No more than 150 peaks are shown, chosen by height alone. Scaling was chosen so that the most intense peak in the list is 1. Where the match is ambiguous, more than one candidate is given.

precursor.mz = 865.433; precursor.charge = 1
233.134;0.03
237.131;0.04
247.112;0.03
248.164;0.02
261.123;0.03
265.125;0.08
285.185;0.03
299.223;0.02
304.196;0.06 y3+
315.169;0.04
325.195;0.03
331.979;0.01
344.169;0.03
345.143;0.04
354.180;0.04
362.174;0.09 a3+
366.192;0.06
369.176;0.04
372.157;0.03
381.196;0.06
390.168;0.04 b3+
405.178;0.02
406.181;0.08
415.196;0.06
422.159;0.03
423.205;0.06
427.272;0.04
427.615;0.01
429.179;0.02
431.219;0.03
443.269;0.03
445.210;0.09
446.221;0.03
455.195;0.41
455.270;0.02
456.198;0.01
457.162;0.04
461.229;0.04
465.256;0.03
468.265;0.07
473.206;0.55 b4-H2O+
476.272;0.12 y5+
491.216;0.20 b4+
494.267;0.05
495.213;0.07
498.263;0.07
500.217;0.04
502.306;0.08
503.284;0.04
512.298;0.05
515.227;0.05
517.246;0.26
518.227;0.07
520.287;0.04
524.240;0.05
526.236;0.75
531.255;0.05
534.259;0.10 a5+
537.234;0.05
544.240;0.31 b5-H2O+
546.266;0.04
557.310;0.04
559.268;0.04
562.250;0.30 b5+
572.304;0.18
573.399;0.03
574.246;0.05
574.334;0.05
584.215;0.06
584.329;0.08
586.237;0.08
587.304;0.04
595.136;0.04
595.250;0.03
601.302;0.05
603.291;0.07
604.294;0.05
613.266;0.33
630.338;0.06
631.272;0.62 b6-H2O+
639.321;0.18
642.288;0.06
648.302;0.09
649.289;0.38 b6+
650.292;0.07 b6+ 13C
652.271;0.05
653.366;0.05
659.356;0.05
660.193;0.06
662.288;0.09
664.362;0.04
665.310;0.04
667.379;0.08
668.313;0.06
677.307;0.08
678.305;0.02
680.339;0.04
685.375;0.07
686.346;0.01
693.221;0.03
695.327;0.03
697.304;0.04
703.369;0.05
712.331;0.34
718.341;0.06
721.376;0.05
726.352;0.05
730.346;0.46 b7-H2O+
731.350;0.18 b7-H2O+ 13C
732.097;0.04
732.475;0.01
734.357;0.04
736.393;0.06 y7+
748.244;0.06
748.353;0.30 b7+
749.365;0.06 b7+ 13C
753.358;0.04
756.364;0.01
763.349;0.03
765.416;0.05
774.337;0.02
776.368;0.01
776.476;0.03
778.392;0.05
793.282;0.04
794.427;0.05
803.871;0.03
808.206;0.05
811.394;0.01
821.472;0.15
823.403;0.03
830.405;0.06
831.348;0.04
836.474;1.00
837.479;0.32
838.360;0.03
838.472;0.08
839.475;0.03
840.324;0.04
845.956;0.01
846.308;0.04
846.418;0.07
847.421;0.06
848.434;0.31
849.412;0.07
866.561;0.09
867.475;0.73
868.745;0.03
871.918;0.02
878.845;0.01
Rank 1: EPYTASVV, high
Modified residues: none
Monoisotopic mass: 864.4229 Da
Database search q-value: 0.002
Residues whose order the peaks leave open: P2-Y3

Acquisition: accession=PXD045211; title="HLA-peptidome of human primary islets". Organism of origin: Homo sapiens. Peptides analyzed as is, no protease digest. Instrument | timsTOF SCP.